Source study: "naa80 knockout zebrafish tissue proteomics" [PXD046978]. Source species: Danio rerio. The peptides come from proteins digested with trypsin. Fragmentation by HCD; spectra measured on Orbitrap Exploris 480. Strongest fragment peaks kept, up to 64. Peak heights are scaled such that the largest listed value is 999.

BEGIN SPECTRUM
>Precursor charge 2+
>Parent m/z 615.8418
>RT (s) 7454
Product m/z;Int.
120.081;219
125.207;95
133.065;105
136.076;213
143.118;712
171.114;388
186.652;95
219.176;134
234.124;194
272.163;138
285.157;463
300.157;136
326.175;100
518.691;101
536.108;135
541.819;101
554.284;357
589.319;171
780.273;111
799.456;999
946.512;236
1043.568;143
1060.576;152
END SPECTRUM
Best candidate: GINFPIDLDVK
Confidence in the match: very likely, 85%
Other contenders: none found
Calculated mass: 1229.6656 Da; Error: +2.8 ppm; Matched intensity: 67%; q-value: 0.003; Protein: Phospholipid scramblase (plscr3a, A2BEN3); Position in protein: 193-203; Protein's organism: Danio rerio; Precursor neutral mass: 1229.669 Da; Cleavage: one end was not made by the enzyme; Order not fixed by the main ion series: G1-I2, P5-I6, D7-K11
Assigned peaks: 589.319 -> y5, 799.456 -> y7, 946.512 -> y8, 1060.576 -> y9, 171.114 -> b2, 285.157 -> b3, 143.118 -> a2, 554.284 -> internal-PIDLD, 120.081 -> immonium F